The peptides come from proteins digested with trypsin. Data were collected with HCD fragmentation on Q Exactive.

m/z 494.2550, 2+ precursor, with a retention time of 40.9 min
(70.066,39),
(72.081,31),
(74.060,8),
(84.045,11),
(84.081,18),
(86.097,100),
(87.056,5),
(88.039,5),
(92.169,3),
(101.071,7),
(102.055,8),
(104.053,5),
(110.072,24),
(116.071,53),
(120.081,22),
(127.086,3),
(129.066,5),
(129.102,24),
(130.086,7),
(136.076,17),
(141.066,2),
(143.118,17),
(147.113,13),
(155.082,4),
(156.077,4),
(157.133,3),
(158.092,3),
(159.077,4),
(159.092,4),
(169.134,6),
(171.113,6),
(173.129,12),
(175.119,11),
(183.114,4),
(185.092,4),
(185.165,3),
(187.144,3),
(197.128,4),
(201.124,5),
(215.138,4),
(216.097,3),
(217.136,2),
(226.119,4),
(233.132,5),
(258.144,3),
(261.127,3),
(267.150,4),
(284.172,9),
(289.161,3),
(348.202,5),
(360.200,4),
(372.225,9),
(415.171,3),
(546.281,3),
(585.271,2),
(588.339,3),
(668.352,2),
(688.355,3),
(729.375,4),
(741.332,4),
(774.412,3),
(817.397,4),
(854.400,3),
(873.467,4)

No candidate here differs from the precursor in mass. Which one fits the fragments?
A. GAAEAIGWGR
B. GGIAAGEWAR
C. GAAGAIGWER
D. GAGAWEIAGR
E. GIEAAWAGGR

E, which is GIEAAWAGGR. b and y ions matched: 2 for A, 2 for B, 2 for C, 2 for D and 7 for E.

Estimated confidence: confident
What each peak is: 84.045 = Imm-E-18 | 86.097 = Imm-L/I | 102.055 = Imm-E | 143.118 = a2 | 158.092 = y1-17 | 159.092 = Imm-W | 171.113 = b2 | 175.119 = y1 | 289.161 = y3 | 360.200 = y4 | 546.281 = y5 | 688.355 = y7 | 817.397 = y8